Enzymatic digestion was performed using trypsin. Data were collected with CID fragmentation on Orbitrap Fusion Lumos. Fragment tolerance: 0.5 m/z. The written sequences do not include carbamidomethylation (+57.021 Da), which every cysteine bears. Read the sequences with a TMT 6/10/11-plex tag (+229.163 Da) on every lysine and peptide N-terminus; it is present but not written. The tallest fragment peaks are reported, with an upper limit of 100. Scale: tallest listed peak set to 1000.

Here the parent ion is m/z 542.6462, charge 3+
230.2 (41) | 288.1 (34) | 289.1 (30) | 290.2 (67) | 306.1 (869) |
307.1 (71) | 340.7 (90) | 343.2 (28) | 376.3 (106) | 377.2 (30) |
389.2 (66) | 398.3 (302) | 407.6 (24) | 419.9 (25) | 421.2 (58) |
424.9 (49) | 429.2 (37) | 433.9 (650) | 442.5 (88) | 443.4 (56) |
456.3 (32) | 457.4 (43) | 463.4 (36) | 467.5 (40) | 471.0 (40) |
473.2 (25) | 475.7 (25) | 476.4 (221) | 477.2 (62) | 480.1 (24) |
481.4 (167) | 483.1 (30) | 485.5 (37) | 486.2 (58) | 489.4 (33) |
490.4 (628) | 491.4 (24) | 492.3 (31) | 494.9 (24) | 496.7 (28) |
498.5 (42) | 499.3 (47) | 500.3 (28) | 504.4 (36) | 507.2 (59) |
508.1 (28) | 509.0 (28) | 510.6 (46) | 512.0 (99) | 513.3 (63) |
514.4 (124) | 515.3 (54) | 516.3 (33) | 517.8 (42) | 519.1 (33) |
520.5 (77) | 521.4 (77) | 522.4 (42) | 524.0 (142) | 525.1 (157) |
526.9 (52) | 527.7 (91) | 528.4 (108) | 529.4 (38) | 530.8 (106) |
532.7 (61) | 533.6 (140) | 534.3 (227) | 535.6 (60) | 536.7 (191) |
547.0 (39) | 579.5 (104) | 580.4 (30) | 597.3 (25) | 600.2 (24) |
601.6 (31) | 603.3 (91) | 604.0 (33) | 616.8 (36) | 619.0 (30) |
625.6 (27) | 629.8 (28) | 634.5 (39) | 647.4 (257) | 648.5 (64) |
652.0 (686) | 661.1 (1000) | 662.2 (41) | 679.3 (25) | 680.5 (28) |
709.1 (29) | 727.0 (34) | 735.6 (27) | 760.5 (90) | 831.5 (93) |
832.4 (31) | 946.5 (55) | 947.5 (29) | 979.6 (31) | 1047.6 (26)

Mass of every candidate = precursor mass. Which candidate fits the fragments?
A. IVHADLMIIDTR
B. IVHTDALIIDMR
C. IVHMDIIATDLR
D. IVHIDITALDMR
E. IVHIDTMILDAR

The answer is IVHTDALIIDMR, option B. The matched b and y ions number 7 for A, 22 for B, 8 for C, 13 for D and 8 for E.

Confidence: 0.99
Peak labels: 306.1 (y2) | 421.2 (y3) | 534.3 (y4) | 647.4 (y5) | 760.5 (y6) | 831.5 (y7) | 946.5 (y8) | 1047.6 (y9) | 442.5 (b2) | 579.5 (b3) | 680.5 (b4) | 340.7 (b4^2) | 398.3 (b5^2) | 433.9 (b6^2) | 979.6 (b7) | 490.4 (b7^2) | 603.3 (b9^2) | 661.1 (b10^2) | 481.4 (b7-18^2) | 652.0 (b10-18^2) | 536.7 (precursor-18^3) | 580.4 (b3 13C) | 648.5 (y5 13C) | 832.4 (y7 13C) | 947.5 (y8 13C)